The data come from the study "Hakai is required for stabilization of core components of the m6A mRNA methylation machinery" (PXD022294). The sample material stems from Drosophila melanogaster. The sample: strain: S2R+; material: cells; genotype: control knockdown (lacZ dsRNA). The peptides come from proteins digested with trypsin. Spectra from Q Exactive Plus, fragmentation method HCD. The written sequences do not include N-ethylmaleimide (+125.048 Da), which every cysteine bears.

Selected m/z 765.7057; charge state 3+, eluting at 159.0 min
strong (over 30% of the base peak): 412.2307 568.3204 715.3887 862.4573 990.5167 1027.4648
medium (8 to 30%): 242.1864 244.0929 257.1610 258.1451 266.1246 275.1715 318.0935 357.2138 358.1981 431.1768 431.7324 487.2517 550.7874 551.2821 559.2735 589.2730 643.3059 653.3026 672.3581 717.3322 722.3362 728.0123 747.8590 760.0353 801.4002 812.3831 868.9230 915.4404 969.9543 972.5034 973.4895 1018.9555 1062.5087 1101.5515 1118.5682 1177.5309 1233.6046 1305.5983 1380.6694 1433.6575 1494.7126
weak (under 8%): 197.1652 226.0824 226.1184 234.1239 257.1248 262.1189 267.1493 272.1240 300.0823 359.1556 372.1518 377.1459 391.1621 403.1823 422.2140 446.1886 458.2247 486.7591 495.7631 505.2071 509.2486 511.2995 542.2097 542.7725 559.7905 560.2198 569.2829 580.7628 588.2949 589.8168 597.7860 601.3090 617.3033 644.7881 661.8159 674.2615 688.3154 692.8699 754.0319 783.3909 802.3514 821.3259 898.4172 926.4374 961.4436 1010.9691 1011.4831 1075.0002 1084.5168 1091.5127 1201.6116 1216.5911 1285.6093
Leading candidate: LKDSDLENFDQQFFGVHQK
Posterior probability: 99%
Alternative assignments: none close
PTMs: none | Formula: C103H151N27O33 | Theoretical neutral mass: 2294.0968 Da | Precursor error: -0.6 ppm | Explained intensity: 85% | Precursor neutral mass: 2294.095 Da
Peaks accounted for:
int(EN-H2O) 226.08
int(NF-CO) 234.12
b2 242.19
int(EN) 244.09
int(QQ) 257.12
y2-H2O 257.16
y2-NH3 258.15
int(NF) 262.12
int(HQ) 266.12
y2 275.17
int(DSD-H2O) 300.08
int(DSD) 318.09
b3 357.21
y6²⁺ 358.20
int(DQQ) 372.15
int(NFD) 377.15
int(ENF) 391.16
y3 412.23
int(GVHQ) 422.21
int(DSDL) 431.18
y7²⁺ 431.73
int(KDSD) 446.19
b8²⁺ 458.22
y8-NH3²⁺ 487.25
y8²⁺ 495.76
int(NFDQ) 505.21
y4 511.30
y9-NH3²⁺ 551.28
b5 559.27
y9²⁺ 559.79
y5 568.32
b10-NH3²⁺ 580.76
b10²⁺ 589.27
y10²⁺ 617.30
b11-NH3²⁺ 644.79
b11²⁺ 653.30
b6 672.36
y6 715.39
b12²⁺ 717.33
y18³⁺ 728.01
y12²⁺ 747.86
precursor-NH3³⁺ 760.04
b7-H2O 783.39
b7 801.40
y13²⁺ 812.38
y7 862.46
y14²⁺ 868.92
b8-NH3 898.42
b8 915.44
y15²⁺ 926.44
y16-NH3²⁺ 961.44
y16²⁺ 969.95
y8-NH3 973.49
y8 990.52
b17²⁺ 1010.97
y17-NH3²⁺ 1018.96
y17²⁺ 1027.46
b9 1062.51
b18²⁺ 1075.00
y18²⁺ 1091.51
y9-NH3 1101.55
y9 1118.57
b10 1177.53
y10 1233.60
b11 1305.60
y11 1380.67
b12 1433.66
y12 1494.71